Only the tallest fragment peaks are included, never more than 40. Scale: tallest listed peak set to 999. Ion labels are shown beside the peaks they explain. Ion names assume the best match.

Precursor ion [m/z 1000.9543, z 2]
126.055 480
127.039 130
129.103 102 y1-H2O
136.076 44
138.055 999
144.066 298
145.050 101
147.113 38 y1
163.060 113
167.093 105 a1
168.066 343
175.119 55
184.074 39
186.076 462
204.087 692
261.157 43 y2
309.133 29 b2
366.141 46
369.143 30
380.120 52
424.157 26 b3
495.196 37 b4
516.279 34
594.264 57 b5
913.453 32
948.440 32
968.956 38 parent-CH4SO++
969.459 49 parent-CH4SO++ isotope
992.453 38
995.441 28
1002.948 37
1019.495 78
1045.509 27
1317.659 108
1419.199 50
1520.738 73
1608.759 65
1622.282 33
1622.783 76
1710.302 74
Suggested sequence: [Carbamidomethyl]-HNDAVSEM[Oxidation]GEQLDQLNK
Chance of being right: 0.35
Also possible: something unlisted (0.65)
Measured neutral mass: 1999.894 Da

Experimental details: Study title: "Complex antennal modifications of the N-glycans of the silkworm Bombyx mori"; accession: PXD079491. Sample from Bombyx mori. Digestion enzyme: trypsin. Instrument = Q Exactive HF; fragmentation = HCD.